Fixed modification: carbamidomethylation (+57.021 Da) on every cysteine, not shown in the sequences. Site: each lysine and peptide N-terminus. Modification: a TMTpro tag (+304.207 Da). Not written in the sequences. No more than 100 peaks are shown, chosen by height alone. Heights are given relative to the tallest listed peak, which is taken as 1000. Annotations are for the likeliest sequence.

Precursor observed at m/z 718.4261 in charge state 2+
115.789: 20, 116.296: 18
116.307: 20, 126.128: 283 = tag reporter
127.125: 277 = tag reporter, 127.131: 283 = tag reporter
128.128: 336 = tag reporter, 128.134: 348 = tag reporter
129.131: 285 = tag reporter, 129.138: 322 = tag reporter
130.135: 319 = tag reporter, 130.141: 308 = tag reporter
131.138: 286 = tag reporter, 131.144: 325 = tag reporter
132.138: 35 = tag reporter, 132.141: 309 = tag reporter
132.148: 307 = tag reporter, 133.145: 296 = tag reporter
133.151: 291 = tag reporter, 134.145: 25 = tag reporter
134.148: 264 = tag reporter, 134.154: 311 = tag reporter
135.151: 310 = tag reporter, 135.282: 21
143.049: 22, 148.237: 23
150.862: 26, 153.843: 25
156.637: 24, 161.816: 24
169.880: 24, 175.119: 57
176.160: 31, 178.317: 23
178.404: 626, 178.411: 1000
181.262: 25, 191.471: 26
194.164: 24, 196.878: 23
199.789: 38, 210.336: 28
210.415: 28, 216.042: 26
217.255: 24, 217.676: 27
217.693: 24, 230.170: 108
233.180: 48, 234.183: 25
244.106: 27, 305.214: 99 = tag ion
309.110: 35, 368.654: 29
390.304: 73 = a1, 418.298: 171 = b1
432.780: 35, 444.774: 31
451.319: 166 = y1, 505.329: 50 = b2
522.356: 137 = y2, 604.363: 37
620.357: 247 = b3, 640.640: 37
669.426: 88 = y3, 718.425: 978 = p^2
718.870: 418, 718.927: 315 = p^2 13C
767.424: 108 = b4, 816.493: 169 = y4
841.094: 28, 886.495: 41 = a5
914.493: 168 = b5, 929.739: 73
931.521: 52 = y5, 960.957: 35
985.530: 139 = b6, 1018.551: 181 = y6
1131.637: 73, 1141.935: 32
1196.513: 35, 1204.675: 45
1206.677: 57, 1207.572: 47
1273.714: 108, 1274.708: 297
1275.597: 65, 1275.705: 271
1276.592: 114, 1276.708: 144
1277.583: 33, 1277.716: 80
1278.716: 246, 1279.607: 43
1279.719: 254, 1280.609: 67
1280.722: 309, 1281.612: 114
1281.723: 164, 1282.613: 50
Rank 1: ISDFFAK, secure, 99%
PTMs: only the fixed ones
Formula: C56[13C]14H108N10[15N]4O17
Theoretical neutral mass: 1434.8368 Da
Explained intensity: 60%
Backbone bonds with an ion: 6 of 6
Protein match: Cyclin-dependent kinase inhibitor 1C (CDKN1C, P49918)
Residues: 272-278
Taxon: Homo sapiens
Observed mass: 1434.838 Da
Peptide ends: one end was not made by the enzyme

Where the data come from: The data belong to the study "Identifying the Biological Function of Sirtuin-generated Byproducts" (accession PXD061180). Taxonomy: Homo sapiens. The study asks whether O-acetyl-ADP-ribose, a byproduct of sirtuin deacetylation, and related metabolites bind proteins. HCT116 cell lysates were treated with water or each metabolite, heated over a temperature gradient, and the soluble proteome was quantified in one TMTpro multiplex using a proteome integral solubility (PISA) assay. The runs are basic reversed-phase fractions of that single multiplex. Digestion protease: trypsin. Spectra were acquired by HCD fragmentation; the instrument was Orbitrap Fusion Lumos.